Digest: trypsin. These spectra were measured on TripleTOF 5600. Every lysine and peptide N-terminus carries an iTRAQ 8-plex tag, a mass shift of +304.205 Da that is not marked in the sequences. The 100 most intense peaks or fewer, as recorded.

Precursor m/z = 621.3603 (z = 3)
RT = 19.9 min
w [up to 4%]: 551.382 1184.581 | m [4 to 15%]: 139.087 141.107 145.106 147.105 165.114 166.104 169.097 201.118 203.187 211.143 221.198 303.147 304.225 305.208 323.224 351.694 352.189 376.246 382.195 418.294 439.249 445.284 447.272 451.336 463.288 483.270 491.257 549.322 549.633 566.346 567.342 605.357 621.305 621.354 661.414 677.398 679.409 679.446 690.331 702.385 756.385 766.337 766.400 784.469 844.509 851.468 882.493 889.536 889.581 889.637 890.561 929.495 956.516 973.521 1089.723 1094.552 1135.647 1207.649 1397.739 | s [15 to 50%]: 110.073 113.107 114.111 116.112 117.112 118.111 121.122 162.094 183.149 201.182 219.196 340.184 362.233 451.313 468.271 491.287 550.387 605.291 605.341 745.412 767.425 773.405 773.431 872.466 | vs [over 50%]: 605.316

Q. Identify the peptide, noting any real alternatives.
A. GENPAVTPLEVK (99%)

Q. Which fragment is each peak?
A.
113.107,reporter
114.111,reporter
116.112,reporter
117.112,reporter
118.111,reporter
121.122,reporter
305.208,whole tag
340.184,internal PLE
362.233,b1
439.249,internal PLEV
445.284,y5++
451.313,y1
463.288,a2
491.287,b2
550.387,y2
551.382,y2 13C
605.316,b3
661.414,y3-H2O
677.398,y10-H2O++
679.446,y3
702.385,b4
745.412,a5
756.385,b5-NH3
773.405,b5
872.466,b6
889.581,y5
956.516,b7-NH3
973.521,b7
1089.723,y7